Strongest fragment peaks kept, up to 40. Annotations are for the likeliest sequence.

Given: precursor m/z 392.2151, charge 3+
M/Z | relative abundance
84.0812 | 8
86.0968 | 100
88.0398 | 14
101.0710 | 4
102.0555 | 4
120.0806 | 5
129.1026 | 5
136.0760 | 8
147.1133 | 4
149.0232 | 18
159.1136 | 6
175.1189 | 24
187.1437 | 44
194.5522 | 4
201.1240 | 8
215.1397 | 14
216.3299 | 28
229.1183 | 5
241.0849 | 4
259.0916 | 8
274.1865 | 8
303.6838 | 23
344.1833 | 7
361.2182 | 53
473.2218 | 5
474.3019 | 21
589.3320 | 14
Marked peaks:
86.0968 → Imm-L/I
88.0398 → Imm-D
102.0555 → Imm-E
175.1189 → y1
187.1437 → a2
201.1240 → int LS
215.1397 → b2
229.1183 → int LD
259.0916 → int EE
274.1865 → y2
344.1833 → b3
361.2182 → y3
473.2218 → b4
474.3019 → y4
589.3320 → y5
Possible identities:
#1 TIEELDLSVR, 99%
PTMs: none; Formula: C50H87N13O19; Calculated mass: 1173.6241 Da; Cleavages seen: 8 of 9; Source protein: DNA-directed RNA polymerase subunit alpha (rpoA, Q8DS36); Position in protein: 250-259; Measured neutral mass: 1173.623 Da; Order not fixed by the main ion series: T1-I2

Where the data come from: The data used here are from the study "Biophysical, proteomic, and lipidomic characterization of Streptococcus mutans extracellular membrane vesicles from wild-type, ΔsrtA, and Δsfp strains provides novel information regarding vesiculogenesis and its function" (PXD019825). Biological source: Streptococcus mutans serotype C. Sample details: material: cytoplasmic membrane; medium: Terleckyj defined medium; genotype: wild type. Peptides were generated by digestion with trypsin. Source instrument: Q Exactive HF.